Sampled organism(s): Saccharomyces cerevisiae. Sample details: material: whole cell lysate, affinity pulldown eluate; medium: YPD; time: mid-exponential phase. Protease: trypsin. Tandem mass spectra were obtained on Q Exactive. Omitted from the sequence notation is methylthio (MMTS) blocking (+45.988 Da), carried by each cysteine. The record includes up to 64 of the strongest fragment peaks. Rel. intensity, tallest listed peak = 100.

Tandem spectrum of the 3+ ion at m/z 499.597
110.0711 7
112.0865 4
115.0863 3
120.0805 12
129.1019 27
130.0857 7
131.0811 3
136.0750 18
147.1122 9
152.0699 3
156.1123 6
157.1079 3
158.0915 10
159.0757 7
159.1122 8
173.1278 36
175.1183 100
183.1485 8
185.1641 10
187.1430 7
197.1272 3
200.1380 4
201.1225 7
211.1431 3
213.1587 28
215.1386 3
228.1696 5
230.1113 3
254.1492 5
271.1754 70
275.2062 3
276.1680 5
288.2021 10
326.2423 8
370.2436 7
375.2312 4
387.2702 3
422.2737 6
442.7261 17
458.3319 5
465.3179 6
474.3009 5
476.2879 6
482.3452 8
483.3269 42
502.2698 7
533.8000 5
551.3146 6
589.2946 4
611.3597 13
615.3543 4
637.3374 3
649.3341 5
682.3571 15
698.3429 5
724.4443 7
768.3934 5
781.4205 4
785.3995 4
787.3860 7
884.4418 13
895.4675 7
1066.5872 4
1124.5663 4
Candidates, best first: {"TGTLTQNVMEFKK": 0.90}
Precursor neutral mass: 1495.769 Da
Order not fixed by the main ion series: T1-G2, T3-L4, T5-Q6
Fragment matches:
110.0711 7 ?
112.0865 4 ?
115.0863 3 ?
120.0805 12 imm(F)
129.1019 27 y1-H2O
130.0857 7 y1-NH3
131.0811 3 a2
136.0750 18 ?
147.1122 9 y1
152.0699 3 ?
156.1123 6 ?
157.1079 3 ?
158.0915 10 ?
159.0757 7 b2
159.1122 8 ?
173.1278 36 ?
175.1183 100 ?
183.1485 8 ?
185.1641 10 ?
187.1430 7 ?
197.1272 3 ?
200.1380 4 ?
201.1225 7 ?
211.1431 3 ?
213.1587 28 ?
215.1386 3 ?
228.1696 5 ?
230.1113 3 ?
254.1492 5 ?
271.1754 70 ?
275.2062 3 y2
276.1680 5 ?
288.2021 10 ?
326.2423 8 ?
370.2436 7 ?
375.2312 4 ?
387.2702 3 ?
422.2737 6 y3
442.7261 17 ?
458.3319 5 ?
465.3179 6 ?
474.3009 5 ?
476.2879 6 ?
482.3452 8 ?
483.3269 42 ?
502.2698 7 ?
533.8000 5 ?
551.3146 6 y4
589.2946 4 ?
611.3597 13 ?
615.3543 4 ?
637.3374 3 ?
649.3341 5 ?
682.3571 15 y5
698.3429 5 b7-H2O
724.4443 7 ?
768.3934 5 ?
781.4205 4 y6
785.3995 4 ?
787.3860 7 ?
884.4418 13 ?
895.4675 7 y7
1066.5872 4 ?
1124.5663 4 y9